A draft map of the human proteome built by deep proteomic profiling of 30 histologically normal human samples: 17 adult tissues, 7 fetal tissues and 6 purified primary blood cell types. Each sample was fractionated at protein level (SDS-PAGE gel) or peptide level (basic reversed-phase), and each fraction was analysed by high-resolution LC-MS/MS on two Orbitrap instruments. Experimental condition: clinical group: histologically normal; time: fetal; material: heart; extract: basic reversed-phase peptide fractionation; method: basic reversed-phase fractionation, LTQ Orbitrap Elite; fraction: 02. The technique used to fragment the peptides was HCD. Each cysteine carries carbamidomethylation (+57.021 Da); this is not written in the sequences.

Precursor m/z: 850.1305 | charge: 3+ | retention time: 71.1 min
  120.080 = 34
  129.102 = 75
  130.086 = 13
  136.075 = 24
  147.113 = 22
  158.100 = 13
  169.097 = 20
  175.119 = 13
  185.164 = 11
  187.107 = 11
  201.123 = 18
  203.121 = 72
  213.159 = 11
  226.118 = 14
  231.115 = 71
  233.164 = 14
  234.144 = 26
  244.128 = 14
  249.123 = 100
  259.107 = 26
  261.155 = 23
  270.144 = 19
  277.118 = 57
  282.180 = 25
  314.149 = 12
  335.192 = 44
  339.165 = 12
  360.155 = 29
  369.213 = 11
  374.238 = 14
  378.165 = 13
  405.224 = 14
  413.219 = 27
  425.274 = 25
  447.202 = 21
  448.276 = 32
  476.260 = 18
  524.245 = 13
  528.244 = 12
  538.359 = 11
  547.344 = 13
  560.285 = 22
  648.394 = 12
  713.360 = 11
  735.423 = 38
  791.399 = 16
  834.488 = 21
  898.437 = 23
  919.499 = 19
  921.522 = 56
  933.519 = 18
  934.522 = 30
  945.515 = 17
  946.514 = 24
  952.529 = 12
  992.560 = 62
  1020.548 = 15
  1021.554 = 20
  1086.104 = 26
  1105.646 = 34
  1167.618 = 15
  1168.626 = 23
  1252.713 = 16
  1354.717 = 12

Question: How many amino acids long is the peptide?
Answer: The peptide has 24 residues.

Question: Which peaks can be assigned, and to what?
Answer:
147.113,y1
234.144,y2
335.192,y3
448.276,y4
547.344,y5
648.394,y6
735.423,y7
834.488,y8
921.522,y9
992.560,y10
1105.646,y11
1252.713,y12
952.529,y18++
1086.104,y21++
277.118,b2
378.165,b3
129.102,y1-H2O
130.086,y1-NH3
259.107,b2-H2O
360.155,b3-H2O
528.244,b5-H2O
713.360,b13-H2O++
249.123,a2
169.097,internal PA
185.164,internal VL-CO
187.107,internal SV
201.123,internal SL
213.159,internal VL
244.128,internal DK
270.144,internal TPA
369.213,internal TPAV
405.224,internal PAVH
476.260,internal PAVHA
120.080,imm(F)

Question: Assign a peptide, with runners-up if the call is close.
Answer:
1. EFTPAVHASLDKFLASVSTVLTSK - very high, 99%

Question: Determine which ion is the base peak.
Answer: The peak at m/z 249.123 is the ion a2, which here means the first 2 residues (EF), charge 1+, minus CO.

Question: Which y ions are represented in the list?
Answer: y1, y2, y3, y4, y5, y6, y7, y8, y9, y10, y11, y12, y18 and y21.

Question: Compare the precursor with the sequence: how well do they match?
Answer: With a calculated m/z of 850.1268, the error comes to +4.4 ppm.

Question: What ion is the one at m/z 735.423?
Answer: Peak at m/z 735.423, assigned y7: the last 7 residues (STVLTSK), charge 1+.